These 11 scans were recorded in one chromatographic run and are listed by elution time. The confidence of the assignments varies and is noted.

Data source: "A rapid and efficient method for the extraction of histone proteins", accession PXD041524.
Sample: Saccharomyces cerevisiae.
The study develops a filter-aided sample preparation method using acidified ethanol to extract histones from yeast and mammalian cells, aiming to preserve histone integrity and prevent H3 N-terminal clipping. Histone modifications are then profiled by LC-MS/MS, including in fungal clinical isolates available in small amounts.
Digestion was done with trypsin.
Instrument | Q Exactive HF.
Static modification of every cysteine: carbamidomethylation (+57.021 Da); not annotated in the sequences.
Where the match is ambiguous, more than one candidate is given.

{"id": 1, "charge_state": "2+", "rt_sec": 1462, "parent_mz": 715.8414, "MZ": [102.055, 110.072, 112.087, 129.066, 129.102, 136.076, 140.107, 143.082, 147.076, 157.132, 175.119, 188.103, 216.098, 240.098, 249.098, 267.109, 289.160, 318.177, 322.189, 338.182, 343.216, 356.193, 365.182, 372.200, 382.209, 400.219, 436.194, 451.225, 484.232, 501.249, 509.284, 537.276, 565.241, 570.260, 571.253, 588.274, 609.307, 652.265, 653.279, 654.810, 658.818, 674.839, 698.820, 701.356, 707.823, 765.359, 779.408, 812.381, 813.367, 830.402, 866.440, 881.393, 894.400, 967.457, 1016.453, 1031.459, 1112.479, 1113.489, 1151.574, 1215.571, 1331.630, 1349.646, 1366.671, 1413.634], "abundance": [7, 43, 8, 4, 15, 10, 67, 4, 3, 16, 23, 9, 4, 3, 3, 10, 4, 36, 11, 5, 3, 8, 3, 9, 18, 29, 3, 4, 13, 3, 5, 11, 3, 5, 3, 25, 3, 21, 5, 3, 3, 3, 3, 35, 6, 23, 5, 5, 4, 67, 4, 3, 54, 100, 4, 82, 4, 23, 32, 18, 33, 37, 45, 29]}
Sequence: NTK[+56.0262]HEISEM[+15.9949]NR
Confidence in the match: very likely, 90%
Peak assignments:
imm E 102.055
imm H 110.072
imm R-NH3 112.087
y1 175.119
a2 188.103
b2 216.098
y2 289.160
y3-CH4SO 372.200
b3-H2O 382.209
b3 400.219
y3 436.194
a4 509.284
b4 537.276
y4 565.241
y5-CH4SO 588.274
y5 652.265
y10²⁺ 658.818
y6-CH4SO 701.356
y6 765.359
b6 779.408
y7-CH4SO 830.402
b7 866.440
y7 894.400
y8-CH4SO 967.457
y8 1031.459
y9-CH4SO 1151.574
y9 1215.571

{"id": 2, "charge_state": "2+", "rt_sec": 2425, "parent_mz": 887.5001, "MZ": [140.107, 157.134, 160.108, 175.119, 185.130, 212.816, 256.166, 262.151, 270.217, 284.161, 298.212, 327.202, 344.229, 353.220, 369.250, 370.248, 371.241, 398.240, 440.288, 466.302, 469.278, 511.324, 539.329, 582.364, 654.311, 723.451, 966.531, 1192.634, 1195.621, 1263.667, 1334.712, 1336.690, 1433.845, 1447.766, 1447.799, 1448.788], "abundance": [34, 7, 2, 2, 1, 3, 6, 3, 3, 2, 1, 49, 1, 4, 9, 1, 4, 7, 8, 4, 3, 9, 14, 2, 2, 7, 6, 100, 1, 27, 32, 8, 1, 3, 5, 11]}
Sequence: AAK[+56.0262]LAAPENEK[+56.0262]PAPVR
Confidence in the match: very likely, 90%
Peak assignments:
LA-CO internal 157.134
y1 175.119
LA internal 185.130
AK[+56.0262] internal 256.166
K[+56.0262]L-CO internal 270.217
K[+56.0262]L internal 298.212
b3 327.202
K[+56.0262]PA internal 353.220
AK[+56.0262]L internal 369.250
y3 371.241
b4 440.288
b5 511.324
y5 539.329
b6 582.364
PENEK[+56.0262] internal 654.311
y6 723.451
y8 966.531
y10 1192.634
y11 1263.667
y12 1334.712
y13 1447.799

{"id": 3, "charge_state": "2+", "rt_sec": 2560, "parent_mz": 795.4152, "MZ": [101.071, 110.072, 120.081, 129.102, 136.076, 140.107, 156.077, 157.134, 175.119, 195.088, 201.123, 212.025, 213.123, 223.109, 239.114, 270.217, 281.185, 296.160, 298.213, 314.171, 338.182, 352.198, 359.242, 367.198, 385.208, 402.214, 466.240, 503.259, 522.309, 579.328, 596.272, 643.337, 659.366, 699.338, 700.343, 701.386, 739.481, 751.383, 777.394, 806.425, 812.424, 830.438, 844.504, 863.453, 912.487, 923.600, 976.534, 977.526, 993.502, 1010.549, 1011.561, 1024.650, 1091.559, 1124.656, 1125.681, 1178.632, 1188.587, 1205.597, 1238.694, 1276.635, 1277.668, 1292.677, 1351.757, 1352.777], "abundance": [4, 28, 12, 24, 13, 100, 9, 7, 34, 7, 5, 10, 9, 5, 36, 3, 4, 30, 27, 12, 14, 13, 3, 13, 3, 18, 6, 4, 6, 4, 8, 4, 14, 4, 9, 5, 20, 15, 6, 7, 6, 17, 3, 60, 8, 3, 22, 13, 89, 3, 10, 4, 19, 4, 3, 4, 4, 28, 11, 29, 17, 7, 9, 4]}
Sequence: EK[+56.0262]ANDIGFHK[+56.0262]YR
Confidence in the match: very likely, 90%
Peak assignments:
imm H 110.072
imm F 120.081
imm Y 136.076
y1 175.119
b2-H2O 296.160
b2 314.171
y2 338.182
b3-H2O 367.198
b3 385.208
y3 522.309
b5-H2O 596.272
y4 659.366
b11-H2O²⁺ 699.338
y5 806.425
y6 863.453
y7 976.534
y8 1091.559
y9-NH3 1188.587
y9 1205.597
y10 1276.635

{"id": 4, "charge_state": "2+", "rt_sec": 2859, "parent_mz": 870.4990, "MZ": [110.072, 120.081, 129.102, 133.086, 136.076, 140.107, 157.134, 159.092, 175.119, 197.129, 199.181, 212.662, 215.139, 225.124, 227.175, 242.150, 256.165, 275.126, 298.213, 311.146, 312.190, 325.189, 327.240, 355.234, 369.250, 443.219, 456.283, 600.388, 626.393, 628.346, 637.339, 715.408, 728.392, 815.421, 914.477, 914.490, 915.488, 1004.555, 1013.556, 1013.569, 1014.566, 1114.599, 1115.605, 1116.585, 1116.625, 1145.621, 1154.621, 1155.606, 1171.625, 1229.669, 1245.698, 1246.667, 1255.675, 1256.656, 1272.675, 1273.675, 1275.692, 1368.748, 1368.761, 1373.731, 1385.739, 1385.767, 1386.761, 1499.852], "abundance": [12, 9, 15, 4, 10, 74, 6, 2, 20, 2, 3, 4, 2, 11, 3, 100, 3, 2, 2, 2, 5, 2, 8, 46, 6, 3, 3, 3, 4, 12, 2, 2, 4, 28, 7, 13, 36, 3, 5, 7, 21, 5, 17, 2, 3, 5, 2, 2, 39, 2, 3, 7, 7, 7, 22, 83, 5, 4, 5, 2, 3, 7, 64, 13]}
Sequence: GK[+56.0262]ILTGTVVSTK[+56.0262]MHR
Confidence in the match: very likely, 85%
Peak assignments:
imm H 110.072
y1 175.119
LT-H2O internal 197.129
IL-CO internal 199.181
LT internal 215.139
b2-NH3 225.124
IL internal 227.175
b2 242.150
K[+56.0262]I internal 298.213
a3 327.240
b3 355.234
y3 443.219
b6 626.393
y5 728.392
y6 815.421
y7 914.490
y8 1013.556
y9 1114.599
y10 1171.625
y11 1272.675
y12 1385.767

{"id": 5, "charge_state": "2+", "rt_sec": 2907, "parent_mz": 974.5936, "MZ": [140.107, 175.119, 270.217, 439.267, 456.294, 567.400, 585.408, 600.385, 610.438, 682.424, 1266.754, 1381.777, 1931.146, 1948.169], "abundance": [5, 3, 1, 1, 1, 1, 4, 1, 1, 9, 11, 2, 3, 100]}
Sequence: [+56.0262]-KILRDNIQGITK[+56.0262]PAIR
Confidence in the match: long shot, 20%
Could also be: K[+56.0262]ILRDNIQGITK[+56.0262]PAIR (long shot, 15%)
Too few site-determining ions to place the modification firmly.
Peak assignments, taking the likeliest candidate:
y1 175.119
a2 270.217
y4-NH3 439.267
y4 456.294
b4 567.400
b5 682.424
y11 1266.754
y12 1381.777
p 1948.169

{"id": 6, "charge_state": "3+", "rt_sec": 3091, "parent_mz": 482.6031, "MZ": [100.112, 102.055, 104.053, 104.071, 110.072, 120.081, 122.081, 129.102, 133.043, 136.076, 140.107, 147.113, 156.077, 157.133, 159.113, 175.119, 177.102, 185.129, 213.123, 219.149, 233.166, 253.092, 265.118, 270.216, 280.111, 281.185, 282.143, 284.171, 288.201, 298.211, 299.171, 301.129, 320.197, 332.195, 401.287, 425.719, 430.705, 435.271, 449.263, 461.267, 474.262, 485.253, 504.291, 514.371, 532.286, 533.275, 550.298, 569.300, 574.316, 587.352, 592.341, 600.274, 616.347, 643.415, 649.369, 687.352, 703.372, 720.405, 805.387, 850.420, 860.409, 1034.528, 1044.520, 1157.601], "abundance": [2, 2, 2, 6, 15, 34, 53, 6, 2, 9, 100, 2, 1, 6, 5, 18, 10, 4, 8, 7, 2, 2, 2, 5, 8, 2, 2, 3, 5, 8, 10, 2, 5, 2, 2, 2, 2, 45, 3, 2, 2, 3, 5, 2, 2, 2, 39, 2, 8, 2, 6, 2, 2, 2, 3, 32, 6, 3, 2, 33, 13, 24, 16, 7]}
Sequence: NK[+56.0262]LK[+56.0262]YHDFLR
Confidence in the match: very likely, 90%
Peak assignments:
imm H 110.072
imm F 120.081
imm Y 136.076
y1 175.119
HD internal 253.092
K[+56.0262]L-CO internal 270.216
b2-NH3 282.143
y2 288.201
K[+56.0262]L internal 298.211
b2 299.171
YH internal 301.129
y3 435.271
K[+56.0262]YH internal 485.253
y4-H2O 532.286
y4-NH3 533.275
y4 550.298
y8²⁺ 574.316
K[+56.0262]YHD internal 600.274
y5 687.352
y6 850.420

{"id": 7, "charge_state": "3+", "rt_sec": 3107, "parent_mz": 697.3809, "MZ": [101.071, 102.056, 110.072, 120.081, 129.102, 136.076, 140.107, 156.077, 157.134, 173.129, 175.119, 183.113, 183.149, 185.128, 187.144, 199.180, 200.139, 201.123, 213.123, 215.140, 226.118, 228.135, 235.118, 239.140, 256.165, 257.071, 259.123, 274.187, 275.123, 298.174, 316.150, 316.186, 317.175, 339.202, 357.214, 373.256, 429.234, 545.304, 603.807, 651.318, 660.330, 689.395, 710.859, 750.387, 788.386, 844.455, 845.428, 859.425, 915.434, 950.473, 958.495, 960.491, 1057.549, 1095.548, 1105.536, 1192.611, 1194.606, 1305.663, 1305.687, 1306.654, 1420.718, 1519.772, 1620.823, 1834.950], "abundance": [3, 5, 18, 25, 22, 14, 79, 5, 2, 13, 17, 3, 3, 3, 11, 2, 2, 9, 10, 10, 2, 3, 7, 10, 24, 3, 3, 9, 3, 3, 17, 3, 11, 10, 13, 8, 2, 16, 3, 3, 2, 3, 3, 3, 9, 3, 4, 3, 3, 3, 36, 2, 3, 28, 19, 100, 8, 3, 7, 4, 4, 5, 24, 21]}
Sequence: AK[+56.0262]TITVDLPHGLQDGDVVR
Confidence in the match: very likely, 90%
Peak assignments:
imm Q 101.071
imm H 110.072
TV-CO internal 173.129
y1 175.119
TV-H2O internal 183.113
TI-CO internal 187.144
TV internal 201.123
TI internal 215.140
PH internal 235.118
b2-NH3 239.140
b2 256.165
y2 274.187
TIT-H2O internal 298.174
TVD internal 316.150
TIT internal 316.186
b3-H2O 339.202
b3 357.214
y3 373.256
ITVD internal 429.234
y5 545.304
y6 660.330
y13²⁺ 710.859
y7 788.386
b16²⁺ 859.425
y9 958.495
y10 1095.548
y11 1192.611
y12 1305.687
y13 1420.718
y14 1519.772
y15 1620.823
y17 1834.950

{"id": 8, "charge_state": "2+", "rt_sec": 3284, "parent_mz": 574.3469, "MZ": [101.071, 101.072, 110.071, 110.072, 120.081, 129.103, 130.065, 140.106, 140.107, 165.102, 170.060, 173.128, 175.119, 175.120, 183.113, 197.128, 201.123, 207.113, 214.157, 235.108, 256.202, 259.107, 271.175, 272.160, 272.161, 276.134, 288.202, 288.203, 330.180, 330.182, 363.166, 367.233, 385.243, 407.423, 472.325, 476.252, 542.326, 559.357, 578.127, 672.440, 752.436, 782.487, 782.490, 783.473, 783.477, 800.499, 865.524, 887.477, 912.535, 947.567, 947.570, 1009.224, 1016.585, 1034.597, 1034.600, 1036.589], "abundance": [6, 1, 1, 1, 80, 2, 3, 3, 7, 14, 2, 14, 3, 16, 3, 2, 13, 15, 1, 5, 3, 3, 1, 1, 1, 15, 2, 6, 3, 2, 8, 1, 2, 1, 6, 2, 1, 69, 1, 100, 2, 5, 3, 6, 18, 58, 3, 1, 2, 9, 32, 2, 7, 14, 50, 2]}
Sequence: ISFQLSK[+56.0262]IR
Confidence in the match: very likely, 90%
Peak assignments:
imm Q 101.071
imm F 120.081
a2 173.128
y1 175.119
b2-H2O 183.113
b2 201.123
SF-CO internal 207.113
SF internal 235.108
y2-NH3 271.175
SK[+56.0262] internal 272.161
FQ internal 276.134
y2 288.203
b3-H2O 330.182
SFQ internal 363.166
LSK[+56.0262]-H2O internal 367.233
LSK[+56.0262] internal 385.243
y3 472.325
b4 476.252
y4-NH3 542.326
y4 559.357
y5 672.440
y6-H2O 782.487
y6-NH3 783.473
y6 800.499
y7 947.567
y8-H2O 1016.585
y8 1034.600

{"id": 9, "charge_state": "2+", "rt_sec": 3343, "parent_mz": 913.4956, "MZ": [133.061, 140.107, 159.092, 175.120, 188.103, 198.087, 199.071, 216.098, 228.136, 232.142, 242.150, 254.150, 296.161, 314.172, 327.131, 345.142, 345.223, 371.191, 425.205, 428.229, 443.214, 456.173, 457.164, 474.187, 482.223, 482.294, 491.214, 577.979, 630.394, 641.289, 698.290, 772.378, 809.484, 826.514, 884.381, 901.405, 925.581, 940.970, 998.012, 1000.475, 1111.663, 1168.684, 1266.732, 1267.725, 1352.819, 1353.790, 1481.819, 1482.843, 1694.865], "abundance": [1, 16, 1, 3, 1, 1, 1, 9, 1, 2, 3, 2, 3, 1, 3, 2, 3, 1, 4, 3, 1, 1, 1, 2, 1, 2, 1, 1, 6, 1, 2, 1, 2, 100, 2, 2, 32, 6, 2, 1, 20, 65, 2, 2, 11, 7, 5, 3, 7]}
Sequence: NTEEK[+56.0262]GWVPVTK[+56.0262]LGR
Confidence in the match: very likely, 90%
Peak assignments:
imm W 159.092
y1 175.120
a2 188.103
b2-H2O 198.087
b2-NH3 199.071
b2 216.098
y2 232.142
K[+56.0262]G internal 242.150
EK[+56.0262]-H2O internal 296.161
EK[+56.0262] internal 314.172
b3-H2O 327.131
b3 345.142
y3 345.223
EK[+56.0262]G internal 371.191
EEK[+56.0262]-H2O internal 425.205
K[+56.0262]GW internal 428.229
EEK[+56.0262] internal 443.214
b4-H2O 456.173
b4-NH3 457.164
b4 474.187
PVTK[+56.0262] internal 482.294
y5 630.394
b5-NH3 641.289
b6-NH3 698.290
y7-NH3 809.484
y7 826.514
b7-NH3 884.381
b7 901.405
y8 925.581
b8 1000.475
y9 1111.663
y10 1168.684
y11 1352.819

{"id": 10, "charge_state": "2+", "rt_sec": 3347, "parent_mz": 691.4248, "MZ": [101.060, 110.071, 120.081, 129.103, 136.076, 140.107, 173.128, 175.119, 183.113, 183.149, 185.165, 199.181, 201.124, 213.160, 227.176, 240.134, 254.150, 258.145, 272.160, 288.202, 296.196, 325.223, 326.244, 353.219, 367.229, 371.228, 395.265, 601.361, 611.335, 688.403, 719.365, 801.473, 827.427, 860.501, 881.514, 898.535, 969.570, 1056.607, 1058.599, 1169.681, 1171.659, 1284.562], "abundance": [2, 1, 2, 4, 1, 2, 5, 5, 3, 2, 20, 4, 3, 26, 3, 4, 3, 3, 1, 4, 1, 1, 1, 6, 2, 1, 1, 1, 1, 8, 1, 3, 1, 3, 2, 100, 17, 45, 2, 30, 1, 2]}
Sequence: VLLSAPLSK[+56.0262]ELR
Confidence in the match: very likely, 90%
Peak assignments:
LS-CO internal 173.128
y1 175.119
LS-H2O internal 183.113
a2 185.165
LL-CO internal 199.181
LS internal 201.124
b2 213.160
LL internal 227.176
SK[+56.0262]-H2O internal 254.150
SK[+56.0262] internal 272.160
y2 288.202
b3 326.244
b4-H2O 395.265
y4 601.361
PLSK[+56.0262]E internal 611.335
y5 688.403
y6 801.473
y7-NH3 881.514
y7 898.535
y8 969.570
y9 1056.607
y10 1169.681

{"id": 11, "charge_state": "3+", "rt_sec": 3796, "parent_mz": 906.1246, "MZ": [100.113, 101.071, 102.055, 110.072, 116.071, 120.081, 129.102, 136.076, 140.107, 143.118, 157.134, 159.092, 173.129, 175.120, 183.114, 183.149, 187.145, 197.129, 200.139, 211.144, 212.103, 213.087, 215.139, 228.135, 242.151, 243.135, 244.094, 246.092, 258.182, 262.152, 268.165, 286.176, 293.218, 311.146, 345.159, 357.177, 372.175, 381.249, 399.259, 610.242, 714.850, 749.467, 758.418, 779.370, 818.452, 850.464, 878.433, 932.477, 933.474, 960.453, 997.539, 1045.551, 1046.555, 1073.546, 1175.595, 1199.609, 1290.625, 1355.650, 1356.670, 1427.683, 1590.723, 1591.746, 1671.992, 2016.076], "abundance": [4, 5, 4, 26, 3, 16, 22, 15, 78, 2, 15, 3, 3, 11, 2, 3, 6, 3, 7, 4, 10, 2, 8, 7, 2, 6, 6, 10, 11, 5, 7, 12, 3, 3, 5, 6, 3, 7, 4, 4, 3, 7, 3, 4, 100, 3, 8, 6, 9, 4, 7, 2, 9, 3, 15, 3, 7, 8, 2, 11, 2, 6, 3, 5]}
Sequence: K[+56.0262]TLEEINELYHDEIDPATLNFR
Confidence in the match: toss-up, 40%
Peak assignments:
imm E 102.055
imm H 110.072
imm F 120.081
imm Y 136.076
a1 157.134
y1 175.120
TL-CO internal 187.145
TL-H2O internal 197.129
IN-CO internal 200.139
DP internal 213.087
TL internal 215.139
IN internal 228.135
LE internal 243.135
NE internal 244.094
a2 258.182
b2-H2O 268.165
b2 286.176
EIN internal 357.177
LEE internal 372.175
b3-H2O 381.249
b3 399.259
y7 818.452
y8 933.474
y9 1046.555
y10 1175.595
y11 1290.625
y12 1427.683
y13 1590.723